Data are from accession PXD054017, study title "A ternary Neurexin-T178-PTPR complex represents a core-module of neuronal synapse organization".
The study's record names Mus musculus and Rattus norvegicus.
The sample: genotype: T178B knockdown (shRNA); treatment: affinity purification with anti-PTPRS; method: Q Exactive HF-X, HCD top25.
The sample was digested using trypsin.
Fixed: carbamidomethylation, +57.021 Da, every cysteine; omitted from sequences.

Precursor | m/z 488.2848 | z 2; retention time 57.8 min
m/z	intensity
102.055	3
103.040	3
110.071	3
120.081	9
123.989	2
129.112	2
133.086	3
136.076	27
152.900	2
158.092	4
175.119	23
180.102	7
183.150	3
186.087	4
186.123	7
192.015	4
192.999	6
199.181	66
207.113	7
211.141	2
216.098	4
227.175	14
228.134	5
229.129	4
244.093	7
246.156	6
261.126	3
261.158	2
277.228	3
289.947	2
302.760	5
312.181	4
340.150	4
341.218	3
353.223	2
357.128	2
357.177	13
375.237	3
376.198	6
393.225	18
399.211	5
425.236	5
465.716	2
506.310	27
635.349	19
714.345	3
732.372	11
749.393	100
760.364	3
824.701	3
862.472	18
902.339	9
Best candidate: LLNELFAR (secure)
Error: +0.1 ppm
Explained intensity: 72%
Bonds covered: 7 of 7
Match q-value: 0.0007
Neutral mass: 974.555 Da
Order not shown by the fragments: none
Interpreted peaks:
102.055	3	imm E
103.040	3	?
110.071	3	?
120.081	9	imm F
123.989	2	?
129.112	2	imm R
133.086	3	?
136.076	27	?
152.900	2	?
158.092	4	y1-NH3+
175.119	23	y1+
180.102	7	?
183.150	3	?
186.087	4	?
186.123	7	?
192.015	4	?
192.999	6	?
199.181	66	a2+
207.113	7	?
211.141	2	?
216.098	4	int. NE-CO
227.175	14	b2+
228.134	5	int. LN
229.129	4	y2-NH3+
244.093	7	int. NE
246.156	6	y2+
261.126	3	?
261.158	2	int. LF
277.228	3	?
289.947	2	?
302.760	5	?
312.181	4	?
340.150	4	?
341.218	3	b3+
353.223	2	?
357.128	2	?
357.177	13	int. LNE
375.237	3	?
376.198	6	y3-NH3+
393.225	18	y3+
399.211	5	?
425.236	5	?
465.716	2	?
506.310	27	y4+
635.349	19	y5+
714.345	3	?
732.372	11	y6-NH3+
749.393	100	y6+
760.364	3	?
824.701	3	?
862.472	18	y7+
902.339	9	?